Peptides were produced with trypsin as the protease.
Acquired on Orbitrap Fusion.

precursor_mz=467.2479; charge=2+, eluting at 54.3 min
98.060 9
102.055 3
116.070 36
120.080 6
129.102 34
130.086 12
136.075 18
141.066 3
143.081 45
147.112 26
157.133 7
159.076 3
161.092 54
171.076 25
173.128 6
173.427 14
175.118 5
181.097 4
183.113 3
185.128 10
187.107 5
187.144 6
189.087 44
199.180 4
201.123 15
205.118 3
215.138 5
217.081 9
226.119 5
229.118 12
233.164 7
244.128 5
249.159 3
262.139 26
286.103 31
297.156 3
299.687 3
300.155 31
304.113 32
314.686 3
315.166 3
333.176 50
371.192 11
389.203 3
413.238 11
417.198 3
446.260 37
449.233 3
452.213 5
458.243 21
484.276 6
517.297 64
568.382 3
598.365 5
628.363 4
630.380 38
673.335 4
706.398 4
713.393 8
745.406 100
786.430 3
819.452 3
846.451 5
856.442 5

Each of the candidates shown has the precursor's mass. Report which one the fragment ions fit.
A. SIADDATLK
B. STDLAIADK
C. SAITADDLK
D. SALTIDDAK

Answer: B (STDLAIADK). Count of matched b and y ions: 3 for A, 11 for B, 3 for C and 4 for D.

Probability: 99%
Peak annotations: y1 = 147.112; y2 = 262.139; y3 = 333.176; y4 = 446.260; y5 = 517.297; y6 = 630.380; y7 = 745.406; y8 = 846.451; b2 = 189.087; b3 = 304.113; b4 = 417.198; y1-H2O = 129.102; y1-NH3 = 130.086; y2-H2O = 244.128; y3-H2O = 315.166; b2-H2O = 171.076; b3-H2O = 286.103; a2 = 161.092; a4 = 389.203; precursor-H2O++ = 458.243; int. LA-CO = 157.133; int. LA = 185.128; int. DL-CO = 201.123; int. TD = 217.081; int. DL = 229.118; int. DLA = 300.155; int. AIAD = 371.192; int. DLAI = 413.238